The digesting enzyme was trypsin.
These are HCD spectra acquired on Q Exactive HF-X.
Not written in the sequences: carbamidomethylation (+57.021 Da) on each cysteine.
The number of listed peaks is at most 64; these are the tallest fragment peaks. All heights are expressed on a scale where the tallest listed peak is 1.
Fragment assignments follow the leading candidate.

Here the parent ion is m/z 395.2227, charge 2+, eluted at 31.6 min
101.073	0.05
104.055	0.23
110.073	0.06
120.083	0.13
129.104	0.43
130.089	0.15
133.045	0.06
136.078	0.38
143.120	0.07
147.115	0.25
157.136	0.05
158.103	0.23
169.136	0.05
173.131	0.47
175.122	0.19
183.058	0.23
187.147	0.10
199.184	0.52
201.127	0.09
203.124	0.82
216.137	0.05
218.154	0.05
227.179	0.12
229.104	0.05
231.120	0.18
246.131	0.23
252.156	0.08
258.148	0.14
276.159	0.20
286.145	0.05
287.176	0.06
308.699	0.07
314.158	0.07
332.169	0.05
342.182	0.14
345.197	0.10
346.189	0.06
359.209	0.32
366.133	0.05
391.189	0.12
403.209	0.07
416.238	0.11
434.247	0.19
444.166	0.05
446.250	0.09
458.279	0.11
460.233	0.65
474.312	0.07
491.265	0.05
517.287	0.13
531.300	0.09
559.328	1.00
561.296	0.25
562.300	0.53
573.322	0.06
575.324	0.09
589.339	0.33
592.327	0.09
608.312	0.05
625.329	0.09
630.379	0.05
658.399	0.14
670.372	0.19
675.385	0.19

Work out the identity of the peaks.
imm(M) at 104.055, y1 at 175.122, a2 at 203.124, b2 at 231.120, b3-18 at 314.158, b3 at 332.169, y3-17 at 342.182, y3 at 359.209, y4 at 458.279, y5 at 559.328, y6 at 658.399

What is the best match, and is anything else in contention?
MVTVPSR (confident)